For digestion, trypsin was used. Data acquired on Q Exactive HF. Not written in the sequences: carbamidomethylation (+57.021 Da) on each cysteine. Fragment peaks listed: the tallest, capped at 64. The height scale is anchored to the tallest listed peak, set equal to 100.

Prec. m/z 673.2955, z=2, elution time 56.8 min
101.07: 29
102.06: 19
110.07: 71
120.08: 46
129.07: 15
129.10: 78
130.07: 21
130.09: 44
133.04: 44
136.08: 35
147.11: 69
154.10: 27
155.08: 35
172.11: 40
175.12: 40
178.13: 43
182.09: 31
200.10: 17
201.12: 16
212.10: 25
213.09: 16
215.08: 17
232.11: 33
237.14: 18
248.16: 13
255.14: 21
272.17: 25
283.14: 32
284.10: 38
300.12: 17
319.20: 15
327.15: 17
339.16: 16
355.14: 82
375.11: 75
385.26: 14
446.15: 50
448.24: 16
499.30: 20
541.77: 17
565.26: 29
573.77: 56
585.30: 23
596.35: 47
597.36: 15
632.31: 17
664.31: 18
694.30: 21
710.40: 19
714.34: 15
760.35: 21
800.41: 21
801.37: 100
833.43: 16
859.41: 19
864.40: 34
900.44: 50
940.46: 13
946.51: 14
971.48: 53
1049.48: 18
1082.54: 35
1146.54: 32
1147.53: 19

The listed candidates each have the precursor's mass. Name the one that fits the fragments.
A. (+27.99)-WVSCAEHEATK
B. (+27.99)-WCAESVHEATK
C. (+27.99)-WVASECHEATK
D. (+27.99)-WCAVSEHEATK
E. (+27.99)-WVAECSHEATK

D; (+27.99)-WCAVSEHEATK. In terms of matched b and y ions, the counts are 7 for A, 10 for B, 6 for C, 12 for D and 6 for E.

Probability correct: 90%
Fragment matches: 147.11 [y1] | 248.16 [y2] | 319.20 [y3] | 448.24 [y4] | 585.30 [y5] | 714.34 [y6] | 801.37 [y7] | 900.44 [y8] | 971.48 [y9] | 215.08 [b1] | 375.11 [b2] | 446.15 [b3] | 129.10 [y1-H2O] | 130.09 [y1-NH3] | 102.06 [Imm-E] | 110.07 [Imm-H] | 133.04 [Imm-C(cam)]